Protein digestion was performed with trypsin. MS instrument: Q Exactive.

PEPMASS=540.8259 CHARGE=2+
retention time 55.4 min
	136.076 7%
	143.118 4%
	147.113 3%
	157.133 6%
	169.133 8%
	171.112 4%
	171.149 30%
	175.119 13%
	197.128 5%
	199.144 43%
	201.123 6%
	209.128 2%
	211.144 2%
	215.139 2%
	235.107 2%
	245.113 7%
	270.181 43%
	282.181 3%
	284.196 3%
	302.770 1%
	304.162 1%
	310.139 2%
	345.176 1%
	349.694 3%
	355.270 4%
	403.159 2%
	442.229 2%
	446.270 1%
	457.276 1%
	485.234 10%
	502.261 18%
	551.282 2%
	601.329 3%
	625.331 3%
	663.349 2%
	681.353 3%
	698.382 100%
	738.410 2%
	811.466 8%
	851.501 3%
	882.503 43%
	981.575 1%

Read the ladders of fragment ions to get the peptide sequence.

From precursor m/z 540.8259 and charge 2+, the neutral mass comes to 1079.637 Da.

The y series goes from the C-terminus, and its starting value is water plus a proton (19.018):
y1 175.119: +156.101 = R
y2 304.162: +129.043 = E
y4 502.261: +198.099 = a mass that would fit P + T
y5 601.329: +99.068 = V
y6 698.382: +97.053 = P
y7 811.466: +113.084 = L/I
y8 882.503: +71.037 = A
y9 981.575: +99.072 = V
Whole peptide (MH+) minus the last y ion: 99.07 = V

b series (read from the N-terminus; start 1.007, a proton):
b2 199.144: +198.137 = tentatively V + V
b3 270.181: +71.037 = A

Putting the steps together: VVALPV[198.099 Da]ER. This is not a full sequence. L stands for leucine or isoleucine, which have the same mass.

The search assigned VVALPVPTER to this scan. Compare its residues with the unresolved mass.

PT accounts for the 198.099 gap (calc. 198.100).
Its calculated mass is 1079.634 Da, and the precursor gives 1079.637.

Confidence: confident, 99%
Peak assignments:
143.118,internal-VA-28
169.133,internal-PV-28
171.112,internal-VA
171.149,a2
175.119,y1
197.128,internal-PV
199.144,b2
211.144,internal-LP
270.181,b3
282.181,internal-ALP
284.196,internal-VAL
304.162,y2
349.694,y6(2+)
485.234,y4-17
502.261,y4
601.329,y5
681.353,y6-17
698.382,y6
811.466,y7
882.503,y8
981.575,y9